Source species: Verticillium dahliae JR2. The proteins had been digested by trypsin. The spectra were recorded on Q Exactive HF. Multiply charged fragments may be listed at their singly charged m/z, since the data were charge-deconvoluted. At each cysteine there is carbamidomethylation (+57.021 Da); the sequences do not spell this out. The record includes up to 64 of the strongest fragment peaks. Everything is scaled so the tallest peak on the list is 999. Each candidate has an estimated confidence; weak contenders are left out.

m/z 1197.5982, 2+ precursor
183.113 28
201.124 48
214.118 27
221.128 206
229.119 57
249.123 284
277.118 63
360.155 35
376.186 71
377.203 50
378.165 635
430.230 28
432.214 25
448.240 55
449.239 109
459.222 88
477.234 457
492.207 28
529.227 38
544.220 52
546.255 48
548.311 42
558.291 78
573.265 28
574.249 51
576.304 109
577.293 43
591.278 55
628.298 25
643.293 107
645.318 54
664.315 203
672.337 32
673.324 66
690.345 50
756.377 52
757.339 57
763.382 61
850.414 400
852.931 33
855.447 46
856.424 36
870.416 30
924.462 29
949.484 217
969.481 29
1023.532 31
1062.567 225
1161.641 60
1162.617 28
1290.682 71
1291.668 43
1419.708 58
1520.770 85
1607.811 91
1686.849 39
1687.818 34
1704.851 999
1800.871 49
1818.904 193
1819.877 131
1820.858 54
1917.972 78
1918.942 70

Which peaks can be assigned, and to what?
| m/z | ion |
|---|---|
| 377.203 | y3 |
| 448.240 | y4 |
| 664.315 | y6 |
| 763.382 | y7 |
| 850.414 | y8 |
| 949.484 | y9 |
| 1062.567 | y10 |
| 1161.641 | y11 |
| 1290.682 | y12 |
| 1520.770 | y14 |
| 1607.811 | y15 |
| 1704.851 | y16 |
| 852.931 | y16(2+) |
| 1818.904 | y17 |
| 1917.972 | y18 |
| 249.123 | b2 |
| 378.165 | b3 |
| 477.234 | b4 |
| 576.304 | b5 |
| 690.345 | b6 |
| 430.230 | y4-H2O |
| 1686.849 | y16-H2O |
| 1687.818 | y16-NH3 |
| 360.155 | b3-H2O |
| 459.222 | b4-H2O |
| 558.291 | b5-H2O |
| 672.337 | b6-H2O |
| 673.324 | b6-NH3 |
| 856.424 | b8-H2O |
| 221.128 | a2 |
| 449.239 | a4 |
| 548.311 | a5 |
| 201.124 | int(EV-CO) |
| 214.118 | int(VN) |
| 229.119 | int(EV) |
| 277.118 | int(FE) |
| 376.186 | int(FEV) |
| 643.293 | int(PSTEEV) |

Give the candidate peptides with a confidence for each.
TFEVVNPSTEEVIVSVSEATEK (secure, 99%)

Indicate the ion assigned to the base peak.
The peak at m/z 1704.851 comes from y16, that is, the last 16 residues (PSTEEVIVSVSEATEK), charge 1+.

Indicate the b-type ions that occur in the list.
b2, b3, b4, b5 and b6.

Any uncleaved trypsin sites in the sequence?
No, none.

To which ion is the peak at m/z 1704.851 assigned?
m/z 1704.851 is identified as y16, representing the last 16 residues (PSTEEVIVSVSEATEK), charge 1+.